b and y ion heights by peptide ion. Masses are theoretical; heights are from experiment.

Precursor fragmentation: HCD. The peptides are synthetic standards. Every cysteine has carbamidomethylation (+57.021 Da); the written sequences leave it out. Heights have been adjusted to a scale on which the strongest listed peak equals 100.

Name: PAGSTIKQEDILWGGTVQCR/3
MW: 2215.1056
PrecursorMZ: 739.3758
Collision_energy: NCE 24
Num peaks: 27
169.097 6 b2
175.119 8 y1
226.119 4 b3
313.151 3 b4
335.150 4 y2
414.198 4 b5
463.208 10 y3
482.227 30 y8(2+)
514.256 21 b10(2+)
527.282 14 b6
538.769 7 y9(2+)
562.277 14 y4
570.798 33 b11(2+)
627.340 33 b12(2+)
663.324 9 y5
717.346 4 y12(2+)
720.346 43 y6
748.891 11 b14(2+)
777.367 100 y7
912.479 5 b9
952.488 3 y16(2+)
963.447 50 y8
1024.515 7 y18(2+)
1027.505 6 b10
1076.531 8 y9
1140.589 13 b11
1253.674 21 b12

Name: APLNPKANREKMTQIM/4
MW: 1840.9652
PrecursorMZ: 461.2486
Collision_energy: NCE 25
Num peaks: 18
150.058 39 y1
169.097 7 b2
263.142 10 y2
282.181 1 b3
396.224 5 b4
482.923 4 y12(3+)
484.598 1 b13(3+)
520.938 4 y13(3+)
527.284 17 b14(3+)
558.632 27 y14(3+)
564.979 12 b15(3+)
590.983 100 y15(3+)
611.308 2 y10(2+)
675.869 2 b12(2+)
723.881 12 y12(2+)
780.903 7 y13(2+)
790.422 11 b14(2+)
837.445 1 y14(2+)

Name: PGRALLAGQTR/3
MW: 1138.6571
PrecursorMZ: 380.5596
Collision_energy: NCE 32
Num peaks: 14
155.081 8 b2
175.119 22 y1
248.156 29 b5(2+)
276.167 14 y2
304.698 12 b6(2+)
311.183 8 b3
382.220 16 b4
404.225 15 y3
461.247 92 y4
495.304 69 b5
521.809 38 y10(2+)
532.284 100 y5
608.388 32 b6
645.368 16 y6

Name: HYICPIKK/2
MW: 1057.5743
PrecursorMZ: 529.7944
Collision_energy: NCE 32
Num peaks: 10
147.113 100 y1
275.208 27 y2
301.130 50 b2
414.214 15 b3
485.345 11 y4
574.244 39 b4
645.375 12 y5
758.459 34 y6
784.381 52 b6
921.523 57 y7

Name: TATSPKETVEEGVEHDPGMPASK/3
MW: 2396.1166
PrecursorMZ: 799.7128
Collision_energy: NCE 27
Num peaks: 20
147.113 10 y1
173.092 6 b2
234.145 11 y2
402.235 38 y4
470.221 8 y9(2+)
612.788 18 y12(2+)
615.796 6 b12(2+)
687.349 58 y7
715.362 6 b7
791.364 38 y15(2+)
798.381 17 b15(2+)
802.376 11 y8
855.894 100 b16(2+)
939.435 19 y9
998.452 45 b19(2+)
1018.983 26 y19(2+)
1044.521 17 b10
1068.478 7 y10
1082.497 11 b21(2+)
1113.023 7 y21(2+)

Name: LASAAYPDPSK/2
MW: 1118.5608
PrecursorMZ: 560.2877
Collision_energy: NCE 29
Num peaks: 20
147.113 4 y1
185.128 58 b2
234.145 4 y2
272.160 17 b3
331.198 76 y3
343.198 6 b4
353.674 3 y6(2+)
389.193 1 y7(2+)
414.235 7 b5
424.711 1 y8(2+)
446.225 6 y4
468.227 2 y9(2+)
543.277 98 y5
577.298 3 b6
706.341 58 y6
777.378 65 y7
789.378 1 b8
848.415 26 y8
935.447 100 y9
1006.484 26 y10